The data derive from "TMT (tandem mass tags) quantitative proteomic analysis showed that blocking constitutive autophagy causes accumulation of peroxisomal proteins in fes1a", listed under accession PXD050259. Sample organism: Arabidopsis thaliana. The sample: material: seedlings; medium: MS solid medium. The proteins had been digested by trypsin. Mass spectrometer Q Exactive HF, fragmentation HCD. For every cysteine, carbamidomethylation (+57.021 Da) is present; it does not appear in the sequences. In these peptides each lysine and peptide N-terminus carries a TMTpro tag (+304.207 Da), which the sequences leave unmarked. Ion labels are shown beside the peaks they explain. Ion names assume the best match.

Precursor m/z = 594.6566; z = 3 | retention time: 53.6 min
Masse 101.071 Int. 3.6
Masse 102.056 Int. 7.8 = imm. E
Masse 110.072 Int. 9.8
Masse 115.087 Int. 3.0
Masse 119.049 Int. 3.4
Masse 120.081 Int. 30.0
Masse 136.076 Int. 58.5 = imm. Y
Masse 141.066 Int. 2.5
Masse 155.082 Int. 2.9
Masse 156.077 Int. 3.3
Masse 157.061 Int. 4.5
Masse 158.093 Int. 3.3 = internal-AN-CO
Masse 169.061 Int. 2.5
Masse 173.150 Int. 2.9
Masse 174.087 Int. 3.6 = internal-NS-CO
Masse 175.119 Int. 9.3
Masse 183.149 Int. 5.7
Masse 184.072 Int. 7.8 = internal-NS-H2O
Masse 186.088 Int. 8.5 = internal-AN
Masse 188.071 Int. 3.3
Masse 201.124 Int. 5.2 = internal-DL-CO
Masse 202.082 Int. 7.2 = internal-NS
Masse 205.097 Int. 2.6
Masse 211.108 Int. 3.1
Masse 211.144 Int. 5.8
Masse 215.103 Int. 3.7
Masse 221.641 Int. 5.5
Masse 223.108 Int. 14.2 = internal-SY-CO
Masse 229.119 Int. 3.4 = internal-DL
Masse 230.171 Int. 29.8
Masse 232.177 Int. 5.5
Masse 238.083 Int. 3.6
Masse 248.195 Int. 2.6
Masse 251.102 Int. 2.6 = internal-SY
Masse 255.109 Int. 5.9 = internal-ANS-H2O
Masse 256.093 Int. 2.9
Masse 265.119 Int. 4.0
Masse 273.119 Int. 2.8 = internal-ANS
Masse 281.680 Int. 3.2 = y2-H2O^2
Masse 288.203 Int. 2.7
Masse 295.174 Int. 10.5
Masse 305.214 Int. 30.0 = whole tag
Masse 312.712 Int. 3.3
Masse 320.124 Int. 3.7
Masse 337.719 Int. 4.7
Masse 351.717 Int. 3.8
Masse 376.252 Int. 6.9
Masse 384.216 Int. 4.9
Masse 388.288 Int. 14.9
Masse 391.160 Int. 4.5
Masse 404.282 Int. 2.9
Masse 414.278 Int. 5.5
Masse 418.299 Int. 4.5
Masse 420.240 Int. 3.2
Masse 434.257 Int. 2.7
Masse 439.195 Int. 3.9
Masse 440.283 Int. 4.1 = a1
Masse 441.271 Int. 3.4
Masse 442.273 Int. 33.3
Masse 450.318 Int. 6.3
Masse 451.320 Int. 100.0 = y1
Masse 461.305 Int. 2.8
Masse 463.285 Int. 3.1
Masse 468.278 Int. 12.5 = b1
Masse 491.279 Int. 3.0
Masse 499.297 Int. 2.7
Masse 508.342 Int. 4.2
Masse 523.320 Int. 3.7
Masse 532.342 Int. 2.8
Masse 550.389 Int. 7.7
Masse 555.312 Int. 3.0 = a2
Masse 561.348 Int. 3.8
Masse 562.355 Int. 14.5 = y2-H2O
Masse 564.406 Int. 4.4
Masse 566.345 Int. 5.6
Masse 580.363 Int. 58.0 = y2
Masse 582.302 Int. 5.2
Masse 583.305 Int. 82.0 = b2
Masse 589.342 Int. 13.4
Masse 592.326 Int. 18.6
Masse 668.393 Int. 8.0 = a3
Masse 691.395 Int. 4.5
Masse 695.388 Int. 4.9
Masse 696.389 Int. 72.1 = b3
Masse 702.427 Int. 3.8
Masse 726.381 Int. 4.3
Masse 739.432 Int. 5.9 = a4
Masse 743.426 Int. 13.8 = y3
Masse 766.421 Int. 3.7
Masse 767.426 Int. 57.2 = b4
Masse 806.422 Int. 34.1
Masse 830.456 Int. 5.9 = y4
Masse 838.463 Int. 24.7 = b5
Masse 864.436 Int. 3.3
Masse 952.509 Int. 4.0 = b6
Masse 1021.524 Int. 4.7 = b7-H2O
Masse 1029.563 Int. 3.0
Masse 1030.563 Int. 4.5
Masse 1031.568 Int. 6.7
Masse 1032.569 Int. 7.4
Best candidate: YDLAANSYEK
Match probability: 99%
Chemical formula: C68[13C]14H126N14[15N]4O25
Intensity explained: 59%
Bonds covered: 9 of 9
Observed mass: 1780.948 Da
Order not shown by the fragments: none